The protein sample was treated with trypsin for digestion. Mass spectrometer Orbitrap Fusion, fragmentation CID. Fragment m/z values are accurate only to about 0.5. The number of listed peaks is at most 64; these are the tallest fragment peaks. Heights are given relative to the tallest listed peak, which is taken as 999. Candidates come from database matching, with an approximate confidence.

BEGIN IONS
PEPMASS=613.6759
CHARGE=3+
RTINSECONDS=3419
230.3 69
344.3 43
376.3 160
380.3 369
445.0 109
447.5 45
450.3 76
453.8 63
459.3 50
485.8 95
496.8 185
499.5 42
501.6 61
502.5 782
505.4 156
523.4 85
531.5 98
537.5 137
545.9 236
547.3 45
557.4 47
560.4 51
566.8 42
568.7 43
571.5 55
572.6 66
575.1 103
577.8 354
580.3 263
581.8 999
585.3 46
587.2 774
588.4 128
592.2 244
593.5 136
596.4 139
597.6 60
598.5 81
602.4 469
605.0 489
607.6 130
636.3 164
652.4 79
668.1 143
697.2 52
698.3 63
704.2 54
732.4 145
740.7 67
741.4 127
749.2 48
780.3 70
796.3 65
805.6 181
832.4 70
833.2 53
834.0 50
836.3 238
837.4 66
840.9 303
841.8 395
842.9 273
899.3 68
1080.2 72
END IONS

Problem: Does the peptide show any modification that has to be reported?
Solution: Yes, the peptide is modified: a TMT 6/10/11-plex tag on the N-terminus, a TMT 6/10/11-plex tag on K1 and a TMT 6/10/11-plex tag on K10.

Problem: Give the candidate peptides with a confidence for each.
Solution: [+229.1629]-K[+229.1629]GDEDSLMEK[+229.1629]
How sure: high, 99%

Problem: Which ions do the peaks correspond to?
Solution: 376.3 is y1, 505.4 is y2, 636.3 is y3, 836.3 is y5, 598.5 is y8^2, 587.2 is b1, 380.3 is b3^2, 445.0 is b4^2, 502.5 is b5^2, 545.9 is b6^2, 602.4 is b7^2, 668.1 is b8^2, 741.4 is b3-H2O, 593.5 is b7-H2O^2, 732.4 is b9^2 or y4-NH3, 607.6 is prec-H2O^3, 837.4 is y5+i

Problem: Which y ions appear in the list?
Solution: y1, y2, y3, y5 and y8.

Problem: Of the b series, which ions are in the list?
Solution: b1, b3, b4, b5, b6, b7 and b8.

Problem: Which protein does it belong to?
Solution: Dynamin-binding protein (DNMBP, Q6XZF7), residues 979 to 988.